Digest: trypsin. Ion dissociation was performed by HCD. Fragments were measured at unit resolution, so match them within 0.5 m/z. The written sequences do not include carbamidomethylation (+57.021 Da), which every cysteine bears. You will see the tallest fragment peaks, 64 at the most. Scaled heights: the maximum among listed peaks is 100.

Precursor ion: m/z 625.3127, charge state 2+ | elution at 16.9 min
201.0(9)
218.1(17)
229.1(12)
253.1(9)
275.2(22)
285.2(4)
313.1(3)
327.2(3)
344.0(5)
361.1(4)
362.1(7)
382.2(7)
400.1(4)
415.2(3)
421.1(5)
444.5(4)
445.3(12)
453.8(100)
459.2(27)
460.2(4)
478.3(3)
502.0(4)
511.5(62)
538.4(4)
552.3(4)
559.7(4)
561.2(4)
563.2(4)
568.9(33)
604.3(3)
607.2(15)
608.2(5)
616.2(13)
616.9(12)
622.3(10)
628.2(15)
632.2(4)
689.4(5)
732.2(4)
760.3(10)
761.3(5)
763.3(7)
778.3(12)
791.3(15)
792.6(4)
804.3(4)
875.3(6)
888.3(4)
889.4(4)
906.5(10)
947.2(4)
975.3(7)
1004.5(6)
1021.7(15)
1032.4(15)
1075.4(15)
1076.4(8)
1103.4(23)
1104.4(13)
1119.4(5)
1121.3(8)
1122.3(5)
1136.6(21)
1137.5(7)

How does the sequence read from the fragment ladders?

The uncharged mass of the precursor at m/z 625.3127 (2+) is 1248.611 Da.

y series, reading in from the C-terminus, initial value water plus a proton (19.018):
y2 218.1: +199.1 = a gap that fits A + K/Q (order open)
y3 275.2: +57.1 = G
y4 362.1: +86.9 = S
y5 459.2: +97.1 = P
y6 622.3: +163.1 = Y
y7 778.3: +156.0 = R
y8 906.5: +128.2 = K/Q
y10 1136.6: +230.1 = a gap that fits D + D, or E + T, or M + V (order open)
Taking the last y ion from MH+ leaves 113.0 = L/I

b series | from N-terminus | start H+ (1.007):
b2 229.1: +228.1 = a gap that fits D + L/I, or E + V, or M + P, or N + N (order open)
b 628.2: +399.1 = residues left unassigned
b 791.3: +163.1 = Y
b 888.3: +97.0 = P
b 975.3: +87.0 = S
b 1032.4: +57.1 = G
b 1103.4: +71.0 = A
From: last b ion; to: whole peptide (MH+ - H2O); difference: 128.2 = K/Q

Between the cleavages of b 229.1 and y 1136.6, by the precursor mass: 115.1 = D
Between the cleavages of b 229.1 and y 906.5, by the precursor mass: 115.0 = D

Assigned peptide IDDQRYPSGAK, theoretical mass 1248.610 Da. The masses do not tell L from I or K from Q, so that choice is not read from the ladders.

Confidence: 0.99
What each peak is: a2 or y2-NH3 201.0, y2 218.1, b2 229.1, y3 275.2, y4 362.1, y8(2+) 453.8, y5 459.2, y5 13C 460.2, y9(2+) 511.5, y10(2+) 568.9, y6-H2O 604.3, precursor-H2O(2+) 616.2, y6 622.3, b5 628.2, y7 778.3, b6 791.3, b7 888.3, y8 906.5, b8 975.3, b9 1032.4, b10 1103.4, b10 13C 1104.4, y10-NH3 1119.4, y10 1136.6, y10 13C 1137.5